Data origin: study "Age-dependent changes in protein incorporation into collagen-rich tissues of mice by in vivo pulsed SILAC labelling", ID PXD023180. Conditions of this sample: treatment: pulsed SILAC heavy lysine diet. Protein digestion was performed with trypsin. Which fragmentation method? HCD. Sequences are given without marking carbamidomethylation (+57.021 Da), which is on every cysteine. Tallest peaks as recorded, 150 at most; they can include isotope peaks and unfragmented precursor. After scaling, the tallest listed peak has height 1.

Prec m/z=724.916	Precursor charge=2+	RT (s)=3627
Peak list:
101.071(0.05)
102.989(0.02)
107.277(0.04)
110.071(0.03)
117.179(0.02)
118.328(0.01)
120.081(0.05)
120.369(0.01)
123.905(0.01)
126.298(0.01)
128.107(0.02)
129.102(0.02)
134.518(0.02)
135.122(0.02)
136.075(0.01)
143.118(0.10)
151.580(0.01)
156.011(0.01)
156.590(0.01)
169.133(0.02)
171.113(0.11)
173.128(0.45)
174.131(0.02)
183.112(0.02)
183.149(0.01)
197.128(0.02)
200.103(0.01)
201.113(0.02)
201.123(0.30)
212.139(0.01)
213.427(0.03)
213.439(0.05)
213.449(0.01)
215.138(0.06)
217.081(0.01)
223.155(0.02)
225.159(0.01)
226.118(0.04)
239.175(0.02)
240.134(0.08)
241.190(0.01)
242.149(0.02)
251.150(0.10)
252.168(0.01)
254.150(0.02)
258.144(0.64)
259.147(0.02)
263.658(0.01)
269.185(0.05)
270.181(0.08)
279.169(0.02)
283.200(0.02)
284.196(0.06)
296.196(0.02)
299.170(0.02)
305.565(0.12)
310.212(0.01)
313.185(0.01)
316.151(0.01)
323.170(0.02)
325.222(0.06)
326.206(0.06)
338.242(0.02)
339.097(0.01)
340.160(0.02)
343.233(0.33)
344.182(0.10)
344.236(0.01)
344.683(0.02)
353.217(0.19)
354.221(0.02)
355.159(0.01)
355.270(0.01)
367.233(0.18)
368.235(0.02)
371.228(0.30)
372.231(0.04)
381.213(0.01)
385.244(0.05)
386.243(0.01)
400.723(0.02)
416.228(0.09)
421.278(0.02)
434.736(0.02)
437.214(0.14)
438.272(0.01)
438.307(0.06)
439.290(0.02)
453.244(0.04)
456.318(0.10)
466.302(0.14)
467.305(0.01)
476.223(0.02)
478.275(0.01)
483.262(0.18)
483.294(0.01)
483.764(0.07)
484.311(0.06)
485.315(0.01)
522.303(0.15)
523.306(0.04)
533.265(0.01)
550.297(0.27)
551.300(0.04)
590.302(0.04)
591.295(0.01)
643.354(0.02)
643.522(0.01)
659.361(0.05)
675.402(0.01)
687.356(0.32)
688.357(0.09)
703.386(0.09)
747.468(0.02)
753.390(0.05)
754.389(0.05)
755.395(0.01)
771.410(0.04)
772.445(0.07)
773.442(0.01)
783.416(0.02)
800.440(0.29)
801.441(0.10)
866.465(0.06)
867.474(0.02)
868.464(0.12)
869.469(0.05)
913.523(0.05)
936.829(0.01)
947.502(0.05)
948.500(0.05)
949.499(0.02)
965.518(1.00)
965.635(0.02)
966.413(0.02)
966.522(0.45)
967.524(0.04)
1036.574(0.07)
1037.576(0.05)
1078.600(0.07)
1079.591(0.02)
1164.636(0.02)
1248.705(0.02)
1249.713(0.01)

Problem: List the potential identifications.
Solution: TVGLLPPQNIHIF (confidence 0.99)

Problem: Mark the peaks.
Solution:
y2+ +IF: 279.169
y3+ +H: 416.228
y5+ +NI: 643.354
y6+ +Q: 771.410
y7+ +P: 868.464
y7++: 434.736
y8+ +P: 965.518
y8++: 483.262
y9+ +L: 1078.600
y11+ +GL: 1248.705
b2+ +TV: 201.123
b3+ +G: 258.144
b4+ +L: 371.228
b5+ +L: 484.311
b2-H2O+: 183.112
b3-H2O+: 240.134
b4-H2O+: 353.217
b5-H2O+: 466.302
a2+: 173.128
a4+: 343.233
a5+: 456.318
internal GL-CO: 143.118
internal GL: 171.113
internal IH-CO: 223.155
internal PQ: 226.118
internal IH: 251.150
internal VGL: 270.181
internal GLL: 284.196
internal PPQ: 323.170
internal PQN: 340.160
internal LLPP: 421.278
internal PPQN: 437.214
internal PQNI: 453.244
internal NIHI: 478.275
internal PPQNI: 550.297
internal PQNIH: 590.302
internal PPQNIH: 687.356
internal PQNIHI: 703.386
Imm-Q: 101.071
Imm-H: 110.071
Imm-F: 120.081
a2+ isotope: 174.131
b3+ isotope: 259.147
a4+ isotope: 344.236
b4-H2O+ isotope: 354.221
b4+ isotope: 372.231
b5-H2O+ isotope: 467.305
y8++ isotope: 483.764
b5+ isotope: 485.315
internal PPQNI isotope: 551.300
internal PPQNIH isotope: 688.357
y7+ isotope: 869.469
y8+ isotope: 966.522
y8+ 2nd isotope: 967.524
y11+ isotope: 1249.713

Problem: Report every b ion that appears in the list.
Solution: b2, b3, b4 and b5.